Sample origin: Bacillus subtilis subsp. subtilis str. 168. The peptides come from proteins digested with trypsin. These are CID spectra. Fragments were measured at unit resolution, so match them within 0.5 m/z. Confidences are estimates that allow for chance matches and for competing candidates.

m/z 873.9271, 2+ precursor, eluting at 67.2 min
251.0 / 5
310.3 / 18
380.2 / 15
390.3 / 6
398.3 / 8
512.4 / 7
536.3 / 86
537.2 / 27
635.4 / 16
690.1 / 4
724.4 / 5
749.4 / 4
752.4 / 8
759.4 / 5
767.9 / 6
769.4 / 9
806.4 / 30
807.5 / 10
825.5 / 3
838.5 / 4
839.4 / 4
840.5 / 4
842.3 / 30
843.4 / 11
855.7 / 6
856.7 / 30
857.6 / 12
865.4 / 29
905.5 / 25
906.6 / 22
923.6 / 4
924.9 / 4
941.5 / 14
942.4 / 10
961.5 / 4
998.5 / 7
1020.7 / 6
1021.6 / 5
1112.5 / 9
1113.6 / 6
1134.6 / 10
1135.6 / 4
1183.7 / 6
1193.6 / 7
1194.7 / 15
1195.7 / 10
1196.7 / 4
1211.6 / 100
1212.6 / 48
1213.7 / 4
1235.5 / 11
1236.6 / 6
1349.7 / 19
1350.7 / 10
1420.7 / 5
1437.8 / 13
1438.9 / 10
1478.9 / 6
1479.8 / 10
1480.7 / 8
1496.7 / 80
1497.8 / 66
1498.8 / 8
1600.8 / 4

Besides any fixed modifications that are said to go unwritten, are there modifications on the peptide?
No, nothing to report.

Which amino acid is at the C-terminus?
K (lysine).

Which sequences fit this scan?
HIFNTNDVGNVPEYK
Match confidence: firm, 99%
Other contenders: none close

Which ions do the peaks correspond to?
{"b11": 1211.6, "y4": 536.3, "y13": 1496.7, "y13 isotope": 1497.8, "b11 isotope": 1212.6, "b7": 842.3, "y7": 806.4, "y4 isotope": 537.2, "y8": 905.5, "y12": 1349.7, "y2": 310.3, "y5": 635.4, "b3-H2O": 380.2, "b11-NH3": 1194.7, "b8": 941.5, "b13": 1437.8, "y11": 1235.5, "b7 isotope": 843.4, "b11-NH3 isotope": 1195.7, "b8 isotope": 942.4, "y7 isotope": 807.5, "y10": 1134.6, "y12 isotope": 1350.7, "b13 isotope": 1438.9, "y13-NH3": 1479.8, "b10": 1112.5, "b3": 398.3, "y13-NH3 isotope": 1480.7, "b11-H2O": 1193.6, "b4": 512.4, "b9": 998.5, "y11 isotope": 1236.6, "b10 isotope": 1113.6, "b13-NH3": 1420.7, "b8-H2O": 923.6, "y10 isotope": 1135.6, "y6": 749.4, "b14": 1600.8, "b7-NH3": 825.5}

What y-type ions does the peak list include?
y2, y4, y5, y6, y7, y8, y10, y11, y12 and y13.